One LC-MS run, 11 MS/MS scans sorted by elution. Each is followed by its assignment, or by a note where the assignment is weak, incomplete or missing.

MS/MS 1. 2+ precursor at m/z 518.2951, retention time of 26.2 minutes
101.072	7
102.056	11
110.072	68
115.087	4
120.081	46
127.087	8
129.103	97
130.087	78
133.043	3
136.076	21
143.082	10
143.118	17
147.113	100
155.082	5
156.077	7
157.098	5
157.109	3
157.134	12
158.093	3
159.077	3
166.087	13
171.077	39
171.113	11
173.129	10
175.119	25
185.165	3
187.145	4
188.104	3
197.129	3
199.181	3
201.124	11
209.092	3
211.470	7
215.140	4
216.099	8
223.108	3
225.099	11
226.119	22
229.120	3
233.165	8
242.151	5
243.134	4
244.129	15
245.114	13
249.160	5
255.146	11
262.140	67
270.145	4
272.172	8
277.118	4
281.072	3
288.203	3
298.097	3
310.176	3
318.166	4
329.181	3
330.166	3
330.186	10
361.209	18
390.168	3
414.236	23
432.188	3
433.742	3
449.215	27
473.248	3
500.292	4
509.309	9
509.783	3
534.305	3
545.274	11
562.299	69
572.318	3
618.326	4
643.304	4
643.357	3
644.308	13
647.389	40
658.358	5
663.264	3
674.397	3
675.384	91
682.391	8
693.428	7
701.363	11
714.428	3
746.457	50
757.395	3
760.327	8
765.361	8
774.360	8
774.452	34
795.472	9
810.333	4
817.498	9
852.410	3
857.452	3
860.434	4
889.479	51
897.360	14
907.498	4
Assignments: 147.113 = y1, 262.140 = y2, 361.209 = y3, 449.215 = b3, 562.299 = b4, 675.384 = b5, 774.452 = b6, 889.479 = b7, 129.103 = y1-H2O, 130.087 = y1-NH3, 244.129 = y2-H2O, 245.114 = y2-NH3, 432.188 = b3-NH3, 545.274 = b4-NH3, 658.358 = b5-NH3, 534.305 = a4, 647.389 = a5, 746.457 = a6, 509.783 = precursor-NH3++, 215.140 = int EL-CO, 243.134 = int EL, 102.056 = imm. E, 136.076 = imm. Y
Plausible peptides:
- RYELIVDK - near certain, 98%
PTMs: none
From protein: Laminin subunit alpha-4 (LAMA4, Q16363)

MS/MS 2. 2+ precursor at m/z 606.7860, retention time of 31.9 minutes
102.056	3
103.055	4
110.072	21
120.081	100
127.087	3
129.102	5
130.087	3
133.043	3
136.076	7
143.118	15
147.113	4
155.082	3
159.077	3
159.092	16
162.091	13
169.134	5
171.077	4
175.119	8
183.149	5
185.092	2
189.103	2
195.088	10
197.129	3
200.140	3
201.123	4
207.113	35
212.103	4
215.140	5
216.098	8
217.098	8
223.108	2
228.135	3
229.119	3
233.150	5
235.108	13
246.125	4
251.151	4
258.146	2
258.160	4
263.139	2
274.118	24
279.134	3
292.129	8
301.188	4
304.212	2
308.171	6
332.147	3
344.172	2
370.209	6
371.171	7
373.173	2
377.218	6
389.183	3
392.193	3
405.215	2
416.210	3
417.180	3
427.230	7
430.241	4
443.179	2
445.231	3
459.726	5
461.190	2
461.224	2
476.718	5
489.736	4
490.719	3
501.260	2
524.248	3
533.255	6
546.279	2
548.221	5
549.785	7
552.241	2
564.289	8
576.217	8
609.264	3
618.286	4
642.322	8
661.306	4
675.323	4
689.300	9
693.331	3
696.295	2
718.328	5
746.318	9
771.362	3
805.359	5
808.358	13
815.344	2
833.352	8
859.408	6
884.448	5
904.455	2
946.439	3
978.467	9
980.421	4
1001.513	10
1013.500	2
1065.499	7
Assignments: 233.150 = y2, 370.209 = y3, 427.230 = y4, 564.289 = y5, 693.331 = y6, 808.358 = y7, 461.224 = y8++, 978.467 = y9, 489.736 = y9++, 1065.499 = y10, 533.255 = y10++, 235.108 = b2, 292.129 = b3, 405.215 = b4, 980.421 = b9, 490.719 = b9++, 102.056 = y1-H2O, 215.140 = y2-H2O, 546.279 = y5-H2O, 675.323 = y6-H2O, 524.248 = y10-H2O++, 217.098 = b2-H2O, 274.118 = b3-H2O, 207.113 = a2, 377.218 = a4, 195.088 = int HG, 201.123 = int ID-CO, 229.119 = int ID, 251.151 = int HL, 258.146 = int SGI, 308.171 = int GHL, 332.147 = int HGH, 373.173 = int SGID, 445.231 = int HGHL, 461.190 = int EHGH, 110.072 = imm. H, 120.081 = imm. F
Plausible peptides:
- FSGIDEHGHLT - near certain, 99%
PTMs: none
From protein: Nidogen-1 (NID1, P14543)

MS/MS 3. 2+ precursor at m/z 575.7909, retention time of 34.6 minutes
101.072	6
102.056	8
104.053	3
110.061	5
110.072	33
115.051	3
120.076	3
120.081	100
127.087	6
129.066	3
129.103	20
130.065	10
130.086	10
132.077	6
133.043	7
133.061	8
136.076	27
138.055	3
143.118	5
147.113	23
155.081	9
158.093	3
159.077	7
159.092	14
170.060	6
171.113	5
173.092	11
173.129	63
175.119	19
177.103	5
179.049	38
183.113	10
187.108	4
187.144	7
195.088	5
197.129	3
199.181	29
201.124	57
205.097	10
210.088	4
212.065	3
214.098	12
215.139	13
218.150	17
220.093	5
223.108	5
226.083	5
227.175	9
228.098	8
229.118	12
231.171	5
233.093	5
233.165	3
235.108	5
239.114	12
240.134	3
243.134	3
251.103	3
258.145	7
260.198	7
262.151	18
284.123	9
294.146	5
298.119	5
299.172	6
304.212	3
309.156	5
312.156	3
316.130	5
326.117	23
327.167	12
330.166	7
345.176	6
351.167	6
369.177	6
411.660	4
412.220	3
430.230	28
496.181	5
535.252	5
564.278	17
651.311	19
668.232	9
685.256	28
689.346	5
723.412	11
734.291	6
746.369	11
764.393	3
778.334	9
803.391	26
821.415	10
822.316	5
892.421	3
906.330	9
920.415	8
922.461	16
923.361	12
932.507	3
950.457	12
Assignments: 147.113 = y1, 218.150 = y2, 430.230 = y4, 689.346 = y7, 345.176 = y7++, 746.369 = y8, 803.391 = y9, 950.457 = y10, 201.124 = b2, 129.103 = y1-H2O, 130.086 = y1-NH3, 412.220 = y4-H2O, 183.113 = b2-H2O, 173.129 = a2, 284.123 = int PDA, 120.081 = imm. F
Plausible peptides:
- SLFGGGTTPDAK - near certain, 99%
PTMs: none
From protein: Hypoxia up-regulated protein 1 (HYOU1, Q9Y4L1)

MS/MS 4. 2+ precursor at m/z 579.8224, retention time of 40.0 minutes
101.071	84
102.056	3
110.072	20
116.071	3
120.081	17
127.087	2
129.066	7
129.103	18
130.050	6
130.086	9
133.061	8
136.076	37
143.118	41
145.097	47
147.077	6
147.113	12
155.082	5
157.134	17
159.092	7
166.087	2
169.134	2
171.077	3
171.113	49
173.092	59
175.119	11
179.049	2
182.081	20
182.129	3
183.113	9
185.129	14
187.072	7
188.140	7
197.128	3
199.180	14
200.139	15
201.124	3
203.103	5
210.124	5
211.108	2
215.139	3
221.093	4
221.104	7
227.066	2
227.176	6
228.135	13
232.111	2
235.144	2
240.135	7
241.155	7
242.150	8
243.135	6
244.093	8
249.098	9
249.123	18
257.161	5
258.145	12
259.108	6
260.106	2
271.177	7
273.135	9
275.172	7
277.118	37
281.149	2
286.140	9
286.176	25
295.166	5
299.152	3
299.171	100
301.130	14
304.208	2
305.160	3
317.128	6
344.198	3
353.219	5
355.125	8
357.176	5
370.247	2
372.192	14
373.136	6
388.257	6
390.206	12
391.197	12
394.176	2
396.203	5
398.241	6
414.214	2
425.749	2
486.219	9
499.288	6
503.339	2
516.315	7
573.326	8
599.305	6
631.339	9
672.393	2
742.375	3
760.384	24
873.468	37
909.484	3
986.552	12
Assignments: 147.113 = y1, 275.172 = y2, 388.257 = y3, 516.315 = y4, 631.339 = y5, 760.384 = y6, 873.468 = y7, 986.552 = y8, 173.092 = b2, 286.176 = b3, 129.103 = y1-H2O, 130.086 = y1-NH3, 257.161 = y2-H2O, 258.145 = y2-NH3, 370.247 = y3-H2O, 499.288 = y4-NH3, 742.375 = y6-H2O, 155.082 = b2-H2O, 145.097 = a2, 355.125 = int EDQ-H2O, 357.176 = int DQL, 373.136 = int EDQ, 486.219 = int LEDQ, 101.071 = imm. Q, 102.056 = imm. E
Plausible peptides:
- TAILEDQLQK - near certain, 99%
PTMs: none
From protein: Utrophin (UTRN, P46939)

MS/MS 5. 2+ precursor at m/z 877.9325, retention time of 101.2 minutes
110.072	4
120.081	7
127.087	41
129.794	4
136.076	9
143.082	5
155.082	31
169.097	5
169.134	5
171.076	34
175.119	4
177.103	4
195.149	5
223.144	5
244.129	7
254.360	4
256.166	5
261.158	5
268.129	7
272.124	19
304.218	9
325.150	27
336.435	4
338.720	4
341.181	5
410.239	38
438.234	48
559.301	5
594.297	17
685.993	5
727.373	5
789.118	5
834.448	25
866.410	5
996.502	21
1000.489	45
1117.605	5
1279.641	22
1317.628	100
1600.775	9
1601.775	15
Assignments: 175.119 = y1, 1000.489 = y10, 1317.628 = y13, 1600.775 = y16, 155.082 = b2, 268.129 = b3, 325.150 = b4, 438.234 = b5, 127.087 = a2, 410.239 = a5, 143.082 = int P[+15.9949]G-CO, 171.076 = int P[+15.9949]G, 341.181 = int GLP[+15.9949]G, 120.081 = imm. F, 1601.775 = y16 M+1
Plausible peptides:
- GPP[+15.9949]GLP[+15.9949]GFP[+15.9949]GSP[+15.9949]GPMGIR - long shot, 30%
- something unlisted - likely, 70%

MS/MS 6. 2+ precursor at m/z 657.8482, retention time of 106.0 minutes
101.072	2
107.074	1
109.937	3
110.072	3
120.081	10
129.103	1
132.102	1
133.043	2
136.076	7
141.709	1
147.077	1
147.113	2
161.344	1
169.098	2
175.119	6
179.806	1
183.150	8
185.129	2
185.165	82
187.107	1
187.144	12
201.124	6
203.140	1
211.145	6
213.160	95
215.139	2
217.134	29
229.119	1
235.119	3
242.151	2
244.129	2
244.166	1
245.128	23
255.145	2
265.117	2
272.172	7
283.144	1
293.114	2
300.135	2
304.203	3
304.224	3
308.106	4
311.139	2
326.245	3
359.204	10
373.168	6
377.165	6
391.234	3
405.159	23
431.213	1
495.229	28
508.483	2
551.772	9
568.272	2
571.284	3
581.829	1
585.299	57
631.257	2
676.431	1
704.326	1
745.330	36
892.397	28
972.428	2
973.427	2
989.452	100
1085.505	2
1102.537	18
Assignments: 175.119 = y1, 272.172 = y2, 359.204 = y3, 585.299 = y5, 745.330 = y6, 373.168 = y6++, 892.397 = y7, 989.452 = y8, 495.229 = y8++, 1102.537 = y9, 551.772 = y9++, 213.160 = b2, 326.245 = b3, 255.145 = y2-NH3, 568.272 = y5-NH3, 972.428 = y8-NH3, 1085.505 = y9-NH3, 185.165 = a2, 183.150 = int LP-CO, 211.145 = int LP, 217.134 = int PF-CO, 245.128 = int PF, 308.106 = int FC[+57.0215], 405.159 = int PFC[+57.0215], 631.257 = int PFC[+57.0215]PE, 120.081 = imm. F, 133.043 = imm. C(cam)
Plausible peptides:
- IVLPFC[+57.0215]PESPR - near certain, 99%
PTMs: carbamidomethylation on C6
From protein: Solute carrier family 2, facilitated glucose transporter member 1 (SLC2A1, P11166)

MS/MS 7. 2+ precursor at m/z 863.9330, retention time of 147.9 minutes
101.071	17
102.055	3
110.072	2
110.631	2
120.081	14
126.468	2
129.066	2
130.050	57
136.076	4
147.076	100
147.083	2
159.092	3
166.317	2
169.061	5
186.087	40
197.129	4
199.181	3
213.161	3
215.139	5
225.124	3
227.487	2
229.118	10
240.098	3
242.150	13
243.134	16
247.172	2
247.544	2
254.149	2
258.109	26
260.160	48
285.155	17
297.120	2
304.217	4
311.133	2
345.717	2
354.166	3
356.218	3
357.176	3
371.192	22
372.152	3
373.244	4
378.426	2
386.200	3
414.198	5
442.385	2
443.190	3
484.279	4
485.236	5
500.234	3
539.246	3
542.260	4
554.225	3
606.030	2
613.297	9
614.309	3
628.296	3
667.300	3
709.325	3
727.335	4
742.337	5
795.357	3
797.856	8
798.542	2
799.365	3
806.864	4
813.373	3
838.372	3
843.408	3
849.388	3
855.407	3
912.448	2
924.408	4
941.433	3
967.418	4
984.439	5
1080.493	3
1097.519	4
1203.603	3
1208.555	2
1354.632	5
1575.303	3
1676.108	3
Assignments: 147.076 = y1, 260.160 = y2, 373.244 = y3, 186.087 = b2, 285.155 = b3, 414.198 = b4, 542.260 = b5, 613.297 = b6, 727.335 = b7, 984.439 = b9, 1097.519 = b10, 1354.632 = b12, 129.066 = y1-H2O, 130.050 = y1-NH3, 242.150 = y2-H2O, 243.134 = y2-NH3, 356.218 = y3-NH3, 484.279 = y4-H2O, 169.061 = b2-NH3, 709.325 = b7-H2O, 838.372 = b8-NH3, 967.418 = b9-NH3, 1080.493 = b10-NH3, 1208.555 = b11-NH3, 229.118 = int VE, 240.098 = int EQ-H2O, 258.109 = int EQ, 357.176 = int QVE, 371.192 = int QEL, 372.152 = int NQE, 443.190 = int EQAN, 485.236 = int QVEQ, 500.234 = int ELQE, 101.071 = imm. Q, 102.055 = imm. E
Plausible peptides:
- GQVEQANQELQELIQ - near certain, 99%
PTMs: none
From protein: Laminin subunit beta-2 (LAMB2, P55268)

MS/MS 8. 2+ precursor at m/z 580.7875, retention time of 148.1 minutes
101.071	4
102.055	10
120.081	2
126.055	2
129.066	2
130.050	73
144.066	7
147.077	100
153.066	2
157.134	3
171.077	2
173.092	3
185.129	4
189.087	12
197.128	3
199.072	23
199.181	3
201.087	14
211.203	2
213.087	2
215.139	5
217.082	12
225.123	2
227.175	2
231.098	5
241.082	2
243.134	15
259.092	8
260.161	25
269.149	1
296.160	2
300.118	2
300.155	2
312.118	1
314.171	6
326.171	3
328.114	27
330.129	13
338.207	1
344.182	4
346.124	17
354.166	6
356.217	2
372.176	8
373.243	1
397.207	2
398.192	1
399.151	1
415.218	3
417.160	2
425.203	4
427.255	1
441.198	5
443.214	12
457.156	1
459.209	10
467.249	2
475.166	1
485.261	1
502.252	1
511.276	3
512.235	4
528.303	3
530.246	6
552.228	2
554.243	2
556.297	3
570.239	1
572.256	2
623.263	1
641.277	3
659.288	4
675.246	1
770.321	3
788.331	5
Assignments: 147.077 = y1, 260.161 = y2, 373.243 = y3, 217.082 = b2, 346.124 = b3, 459.209 = b4, 530.246 = b5, 659.288 = b6, 788.331 = b7, 129.066 = y1-H2O, 130.050 = y1-NH3, 243.134 = y2-NH3, 356.217 = y3-NH3, 485.261 = y4-NH3, 199.072 = b2-H2O, 328.114 = b3-H2O, 441.198 = b4-H2O, 512.235 = b5-H2O, 641.277 = b6-H2O, 770.321 = b7-H2O, 189.087 = a2, 502.252 = a5, 157.134 = int LA-CO, 173.092 = int AE-CO, 185.129 = int LA, 199.181 = int LL-CO, 201.087 = int AE, 213.087 = int TE-H2O, 227.175 = int LL, 231.098 = int TE, 241.082 = int EE-H2O, 259.092 = int EE, 296.160 = int ELA-H2O, 312.118 = int AEE-H2O, 314.171 = int ELA, 326.171 = int TEL-H2O, 330.129 = int AEE, 344.182 = int TEL, 354.166 = int EEL-H2O, 372.176 = int EEL, 415.218 = int TELA, 443.214 = int ELAE, 101.071 = imm. Q, 102.055 = imm. E
Plausible peptides:
- DTELAEELLQ - near certain, 99%
PTMs: none
From protein: Clathrin heavy chain 1 (CLTC, Q00610)

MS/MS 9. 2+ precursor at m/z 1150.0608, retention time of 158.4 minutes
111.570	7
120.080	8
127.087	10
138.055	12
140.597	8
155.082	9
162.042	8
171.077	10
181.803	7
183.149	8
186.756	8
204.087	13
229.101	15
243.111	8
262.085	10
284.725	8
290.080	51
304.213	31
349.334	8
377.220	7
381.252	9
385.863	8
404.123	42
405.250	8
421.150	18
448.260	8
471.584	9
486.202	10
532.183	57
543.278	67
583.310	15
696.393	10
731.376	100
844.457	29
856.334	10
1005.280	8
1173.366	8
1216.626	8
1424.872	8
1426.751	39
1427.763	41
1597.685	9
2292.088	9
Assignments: 377.220 = y3, 448.260 = y4, 731.376 = y7, 844.457 = y8, 1216.626 = y12, 1426.751 = y14, 290.080 = b2, 404.123 = b3, 532.183 = b4, 856.334 = b7-NH3, 262.085 = a2, 127.087 = int PG-CO, 155.082 = int PG, 229.101 = int PM, 243.111 = int NQ, 381.252 = int LPIG, 486.202 = int PGEAM, 583.310 = int PIGLSD, 1427.763 = y14 M+1
Plausible peptides:
- C[+57.0215]ENQPMLPIGLSDIPGEAMVK - very likely, 90%
PTMs: carbamidomethylation on C1
From protein: Casein kinase II subunit beta (CSNK2B, P67870)

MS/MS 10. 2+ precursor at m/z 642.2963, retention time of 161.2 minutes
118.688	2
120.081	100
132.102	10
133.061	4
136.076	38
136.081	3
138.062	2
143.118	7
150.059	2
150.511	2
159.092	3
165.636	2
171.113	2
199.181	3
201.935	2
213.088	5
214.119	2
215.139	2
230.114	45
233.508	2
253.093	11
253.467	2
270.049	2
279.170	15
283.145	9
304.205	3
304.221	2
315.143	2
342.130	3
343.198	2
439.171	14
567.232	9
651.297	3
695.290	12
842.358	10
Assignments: 132.102 = y1, 279.170 = y2, 253.093 = b2, 439.171 = b3, 567.232 = b4, 695.290 = b5, 842.358 = b6, 315.143 = int WQ, 120.081 = imm. F, 136.076 = imm. Y, 159.092 = imm. W
Plausible peptides:
- DHWQQFYFL - near certain, 99%
PTMs: none
From protein: F-box only protein 2 (FBXO2, Q9UK22)

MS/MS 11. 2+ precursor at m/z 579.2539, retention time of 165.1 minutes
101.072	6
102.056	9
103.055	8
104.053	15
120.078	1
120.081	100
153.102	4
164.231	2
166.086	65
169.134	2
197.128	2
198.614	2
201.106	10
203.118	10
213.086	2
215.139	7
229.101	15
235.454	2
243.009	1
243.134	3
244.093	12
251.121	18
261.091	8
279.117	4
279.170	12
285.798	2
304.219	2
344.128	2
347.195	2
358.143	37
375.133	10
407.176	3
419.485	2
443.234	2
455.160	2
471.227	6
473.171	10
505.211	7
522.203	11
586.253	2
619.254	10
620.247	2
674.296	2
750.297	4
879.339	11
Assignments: 166.086 = y1, 279.170 = y2, 279.117 = b2, 407.176 = b3, 522.203 = b4, 619.254 = b5, 750.297 = b6, 879.339 = b7, 251.121 = a2, 201.106 = int PM-CO, 213.086 = int DP, 215.139 = int EI-CO, 229.101 = int PM, 243.134 = int EI, 244.093 = int QD, 261.091 = int ME, 344.128 = int DPM, 358.143 = int PME, 375.133 = int MQD, 471.227 = int PMEI, 473.171 = int DPME, 101.072 = imm. Q, 102.056 = imm. E, 104.053 = imm. M, 120.081 = imm. F
Plausible peptides:
- FMQDPMEIF - near certain, 99%
PTMs: none
From protein: Spliceosome RNA helicase DDX39B (DDX39B, Q13838)

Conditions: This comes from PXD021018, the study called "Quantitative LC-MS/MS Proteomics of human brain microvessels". Sample origin: Homo sapiens. Label-free quantitative proteomics of microvessels isolated from human brain samples to measure drug-metabolizing enzymes, transporters and other proteins for use in physiologically based pharmacokinetic models. The samples are individual donor brains. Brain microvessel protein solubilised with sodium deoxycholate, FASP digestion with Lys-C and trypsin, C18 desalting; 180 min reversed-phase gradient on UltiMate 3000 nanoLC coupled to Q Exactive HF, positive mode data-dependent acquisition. Sample details: material: brain microvessels; extract: tryptic peptides (FASP). Proteins were cut into peptides with trypsin. Run on Q Exactive HF, fragmented with HCD.